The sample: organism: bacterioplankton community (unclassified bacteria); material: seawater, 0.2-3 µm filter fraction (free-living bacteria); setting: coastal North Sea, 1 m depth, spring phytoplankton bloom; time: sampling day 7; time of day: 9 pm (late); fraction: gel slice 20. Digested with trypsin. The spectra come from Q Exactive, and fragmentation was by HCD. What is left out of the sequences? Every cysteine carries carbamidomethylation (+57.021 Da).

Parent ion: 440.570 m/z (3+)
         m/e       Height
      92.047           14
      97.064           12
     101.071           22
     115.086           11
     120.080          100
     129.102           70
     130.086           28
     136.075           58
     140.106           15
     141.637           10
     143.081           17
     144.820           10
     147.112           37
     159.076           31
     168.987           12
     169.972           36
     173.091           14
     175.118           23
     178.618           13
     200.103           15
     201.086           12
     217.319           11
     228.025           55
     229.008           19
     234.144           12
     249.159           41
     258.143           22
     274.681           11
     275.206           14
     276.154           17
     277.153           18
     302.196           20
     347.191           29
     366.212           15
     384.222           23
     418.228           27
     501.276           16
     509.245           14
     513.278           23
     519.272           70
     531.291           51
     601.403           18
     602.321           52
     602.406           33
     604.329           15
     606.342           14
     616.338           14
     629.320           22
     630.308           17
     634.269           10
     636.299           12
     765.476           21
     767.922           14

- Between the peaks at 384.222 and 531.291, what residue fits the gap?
  The separation is 147.069, consistent with phenylalanine (F) at residue mass 147.068.

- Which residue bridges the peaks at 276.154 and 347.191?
  The residue matching the gap of 71.037 is alanine (A), residue mass 71.037.

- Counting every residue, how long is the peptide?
  Its length is 13 residues.

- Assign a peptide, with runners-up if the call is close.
  KGTPFAAQTAAEK
Probability correct: 0.98

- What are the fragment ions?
  101.07 Q immonium; 115.09 internal AA-CO; 120.08 F immonium; 129.10 y1-H2O; 130.09 y1-NH3; 143.08 internal AA; 147.11 y1; 159.08 internal GT; 173.09 internal TA; 200.10 internal AQ; 201.09 internal AE; 258.14 y2-H2O; 276.15 y2; 347.19 y3; 366.21 b4-H2O; 384.22 b4; 418.23 y4; 513.28 b5-H2O; 519.27 y5; 531.29 b5; 629.32 y6-H2O; 630.31 y6-NH3

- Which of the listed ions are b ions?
  b4 and b5.